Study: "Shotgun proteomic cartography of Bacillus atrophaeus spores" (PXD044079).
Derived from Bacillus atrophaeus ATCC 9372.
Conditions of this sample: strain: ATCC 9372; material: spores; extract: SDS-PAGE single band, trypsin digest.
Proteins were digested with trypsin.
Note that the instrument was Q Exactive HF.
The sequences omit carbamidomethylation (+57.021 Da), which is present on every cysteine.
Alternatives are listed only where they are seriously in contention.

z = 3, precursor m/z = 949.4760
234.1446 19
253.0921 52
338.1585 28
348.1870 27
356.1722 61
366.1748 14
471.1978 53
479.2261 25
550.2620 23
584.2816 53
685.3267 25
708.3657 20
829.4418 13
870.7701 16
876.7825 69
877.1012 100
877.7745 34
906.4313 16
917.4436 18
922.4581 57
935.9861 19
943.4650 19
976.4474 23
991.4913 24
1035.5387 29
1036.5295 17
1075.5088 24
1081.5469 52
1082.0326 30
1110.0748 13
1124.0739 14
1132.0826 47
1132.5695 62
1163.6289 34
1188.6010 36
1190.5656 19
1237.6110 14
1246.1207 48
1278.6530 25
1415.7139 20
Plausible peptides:
#1 AFHDLTYQVDQLHDKIGTTLAMNSK - 0.99
Modified residues: none | Formula: C125H196N34O40S | Theoretical neutral mass: 2845.4069 Da | Mass error: -0.2 ppm | Matched intensity: 70% | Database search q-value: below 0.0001 | From protein: Spore membrane component (BATR1942_09340, A0ABM5LYI6) | Protein's organism: Bacillus atrophaeus | Observed mass: 2845.406 Da | Order not fixed by the main ion series: A1-H3, Y7-Q8, Q11-L12, T18-L20, S24-K25
Marked peaks: {"y2 +SK": 234.1446, "y3 +N": 348.1870, "y4 +M": 479.2261, "y5 +A": 550.2620, "y9": 922.4581, "y10 +I": 1035.5387, "y11 +K": 1163.6289, "y12 +D": 1278.6530, "y13 +H": 1415.7139, "y13++": 708.3657, "y17++": 935.9861, "y19++ +YQ": 1081.5469, "y20++ +T": 1132.0826, "y21++ +L": 1188.6010, "y22++ +D": 1246.1207, "b3 +AFH": 356.1722, "b4 +D": 471.1978, "b5 +L": 584.2816, "b6 +T": 685.3267, "b8 +YQ": 976.4474, "b9 +V": 1075.5088, "b10 +D": 1190.5656, "b15++": 906.4313, "b17++ +IG": 991.4913, "y22-NH3++": 1237.6110, "b3-H2O": 338.1585, "precursor-H2O+++": 943.4650, "internal-HD": 253.0921, "internal-HDL": 366.1748}